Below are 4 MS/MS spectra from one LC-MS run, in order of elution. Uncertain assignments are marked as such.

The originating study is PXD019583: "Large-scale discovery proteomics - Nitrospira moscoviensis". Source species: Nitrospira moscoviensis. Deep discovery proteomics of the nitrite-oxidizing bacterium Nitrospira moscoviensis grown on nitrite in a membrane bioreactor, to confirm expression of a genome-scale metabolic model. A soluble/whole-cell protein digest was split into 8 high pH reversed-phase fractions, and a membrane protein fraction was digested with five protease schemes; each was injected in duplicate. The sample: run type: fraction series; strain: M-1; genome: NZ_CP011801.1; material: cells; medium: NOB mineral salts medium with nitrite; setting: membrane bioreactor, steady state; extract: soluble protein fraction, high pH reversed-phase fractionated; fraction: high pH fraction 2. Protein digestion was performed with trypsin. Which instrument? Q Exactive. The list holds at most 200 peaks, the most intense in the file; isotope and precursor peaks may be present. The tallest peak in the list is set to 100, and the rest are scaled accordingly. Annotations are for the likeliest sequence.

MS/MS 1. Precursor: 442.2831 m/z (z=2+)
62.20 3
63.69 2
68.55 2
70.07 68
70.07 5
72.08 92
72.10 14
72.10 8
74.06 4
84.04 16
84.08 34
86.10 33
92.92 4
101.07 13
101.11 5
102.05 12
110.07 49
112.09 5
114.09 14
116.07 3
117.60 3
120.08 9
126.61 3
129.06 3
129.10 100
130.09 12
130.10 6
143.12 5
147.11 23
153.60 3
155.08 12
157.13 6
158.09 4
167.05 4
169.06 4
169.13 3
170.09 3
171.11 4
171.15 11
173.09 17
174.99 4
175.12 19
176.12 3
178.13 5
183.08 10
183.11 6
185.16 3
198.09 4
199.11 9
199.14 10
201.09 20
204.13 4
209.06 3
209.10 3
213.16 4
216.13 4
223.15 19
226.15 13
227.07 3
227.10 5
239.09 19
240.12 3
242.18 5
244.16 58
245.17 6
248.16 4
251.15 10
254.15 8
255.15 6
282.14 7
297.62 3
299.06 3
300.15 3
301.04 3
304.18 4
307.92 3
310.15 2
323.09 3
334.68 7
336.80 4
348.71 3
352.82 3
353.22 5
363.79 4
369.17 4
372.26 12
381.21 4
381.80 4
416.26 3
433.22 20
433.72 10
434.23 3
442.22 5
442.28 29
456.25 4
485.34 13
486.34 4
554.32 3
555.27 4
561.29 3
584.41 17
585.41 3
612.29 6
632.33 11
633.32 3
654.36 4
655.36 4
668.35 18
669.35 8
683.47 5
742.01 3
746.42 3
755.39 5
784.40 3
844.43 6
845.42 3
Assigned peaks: 70.07 = imm. P, 72.08 = imm. V, 84.04 = imm. E-H2O, 84.08 = imm. K-NH3, 86.10 = imm. L/I, 101.11 = imm. K, 102.05 = a1, 129.10 = y1-H2O, 130.09 = y1-NH3, 130.10 = y1-H2O iso1, 147.11 = y1, 173.09 = a2, 183.08 = b2-H2O, 201.09 = b2, 226.15 = y2-H2O, 244.16 = y2, 245.17 = y2 iso1, 282.14 = b3-H2O, 300.15 = b3, 372.26 = y3, 381.21 = b4-H2O, 442.28 = precursor^2+, 485.34 = y4, 486.34 = y4 iso1, 584.41 = y5, 585.41 = y5 iso1, 683.47 = y6
Proposed peptide: EAVVIKPK
Confidence: 99%
Precursor mass error: -2.5 ppm | Intensity explained: 53% | Order not fixed by the main ion series: E1-A2

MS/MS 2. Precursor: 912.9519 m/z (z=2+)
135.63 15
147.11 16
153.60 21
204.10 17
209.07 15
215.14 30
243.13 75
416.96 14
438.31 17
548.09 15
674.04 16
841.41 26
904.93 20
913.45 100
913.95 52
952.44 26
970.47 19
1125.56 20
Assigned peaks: 147.11 = y1, 215.14 = a2, 243.13 = b2, 841.41 = y9, 952.44 = y10-NH3, 1125.56 = y12
Proposed peptide: ELLESQGVQGGDAHVASK
Confidence: 60%

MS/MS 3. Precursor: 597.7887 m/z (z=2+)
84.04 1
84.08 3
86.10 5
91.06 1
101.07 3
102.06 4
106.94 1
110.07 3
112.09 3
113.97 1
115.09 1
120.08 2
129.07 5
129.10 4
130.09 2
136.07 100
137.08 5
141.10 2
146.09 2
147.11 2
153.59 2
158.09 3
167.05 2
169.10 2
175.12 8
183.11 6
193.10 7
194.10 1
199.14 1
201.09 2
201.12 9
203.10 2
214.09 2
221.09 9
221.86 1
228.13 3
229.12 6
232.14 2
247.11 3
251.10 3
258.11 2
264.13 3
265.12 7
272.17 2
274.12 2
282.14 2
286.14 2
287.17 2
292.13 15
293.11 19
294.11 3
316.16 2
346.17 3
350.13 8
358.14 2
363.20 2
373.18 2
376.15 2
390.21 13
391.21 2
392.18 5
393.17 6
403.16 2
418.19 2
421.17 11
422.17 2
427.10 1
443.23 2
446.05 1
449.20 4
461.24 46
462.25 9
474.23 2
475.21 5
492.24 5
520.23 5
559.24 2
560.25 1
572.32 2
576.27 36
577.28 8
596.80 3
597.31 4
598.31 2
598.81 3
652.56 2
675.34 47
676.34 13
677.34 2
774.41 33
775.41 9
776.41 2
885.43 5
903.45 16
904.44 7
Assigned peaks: 84.04 = imm. E-H2O, 101.07 = a2, 102.06 = imm. E, 112.09 = imm. R-NH3, 129.07 = b2, 136.07 = imm. Y, 137.08 = imm. Y iso1, 158.09 = y1-NH3, 175.12 = y1, 193.10 = int GY-CO, 194.10 = int GY-CO iso1, 199.14 = int VV, 201.12 = int EV-CO, 221.09 = int GY, 229.12 = int EV, 232.14 = y2, 264.13 = a3, 265.12 = int YE-CO, 274.12 = b3-H2O, 286.14 = int VDA, 292.13 = b3, 293.11 = int YE, 294.11 = int YE iso1, 316.16 = y3-NH3, 350.13 = int GYE, 373.18 = y4-NH3, 390.21 = y4, 392.18 = int YEV, 393.17 = a4, 403.16 = b4-H2O, 421.17 = b4, 422.17 = b4 iso1, 443.23 = y5-H2O, 449.20 = int GYEV, 461.24 = y5, 462.25 = y5 iso1, 520.23 = b5, 559.24 = y6-NH3, 560.25 = y6-NH3 iso1, 576.27 = y6, 577.28 = y6 iso1, 675.34 = y7, 676.34 = y7 iso1, 677.34 = y7 iso2, 774.41 = y8, 775.41 = y8 iso1, 903.45 = y9
Proposed peptide: AGYEVVDAGTGR
Confidence: 99%
Precursor mass error: -4.0 ppm | Intensity explained: 80% | Order not fixed by the main ion series: A1-G2, G9-T10

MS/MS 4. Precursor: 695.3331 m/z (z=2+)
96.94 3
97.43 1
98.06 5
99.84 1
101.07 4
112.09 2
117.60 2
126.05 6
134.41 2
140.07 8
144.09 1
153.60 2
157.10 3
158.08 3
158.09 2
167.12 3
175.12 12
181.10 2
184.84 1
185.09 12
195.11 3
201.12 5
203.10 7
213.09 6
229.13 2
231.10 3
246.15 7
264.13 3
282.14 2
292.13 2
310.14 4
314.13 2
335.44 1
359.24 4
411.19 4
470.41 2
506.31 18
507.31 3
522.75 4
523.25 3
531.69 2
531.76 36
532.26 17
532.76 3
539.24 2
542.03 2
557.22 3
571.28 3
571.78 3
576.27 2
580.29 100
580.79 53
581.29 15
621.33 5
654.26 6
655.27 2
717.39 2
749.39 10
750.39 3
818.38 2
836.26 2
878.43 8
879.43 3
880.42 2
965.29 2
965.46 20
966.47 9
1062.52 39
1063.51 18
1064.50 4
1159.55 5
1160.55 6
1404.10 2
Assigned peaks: 101.07 = imm. Q, 112.09 = imm. R-NH3, 157.10 = int PS-CO, 158.09 = y1-NH3, 167.12 = int PP-CO, 175.12 = y1, 185.09 = int PS, 195.11 = int PP, 203.10 = a2, 213.09 = b2-H2O, 229.13 = y2-NH3, 231.10 = b2, 246.15 = y2, 264.13 = int PPS-H2O, 282.14 = int PPS, 310.14 = b3-H2O, 314.13 = int PSE, 359.24 = y3, 411.19 = int PPSE, 506.31 = y4, 507.31 = y4 iso1, 522.75 = y9-H2O^2+, 523.25 = y9-H2O^2+ iso1, 531.76 = y9^2+, 532.26 = y9^2+ iso1, 532.76 = y9^2+ iso2, 539.24 = int PPSEQ, 557.22 = int PSEQD, 571.28 = y10-H2O^2+, 571.78 = y10-H2O^2+ iso1, 580.29 = y10^2+, 580.79 = y10^2+ iso1, 581.29 = y10^2+ iso2, 621.33 = y5, 749.39 = y6, 750.39 = y6 iso1, 878.43 = y7, 965.46 = y8, 966.47 = y8 iso1, 1062.52 = y9, 1063.51 = y9 iso1
Proposed peptide: ETPPSEQDFLAR
Confidence: 99%
Precursor mass error: -4.0 ppm | Intensity explained: 83% | Order not fixed by the main ion series: E1-T2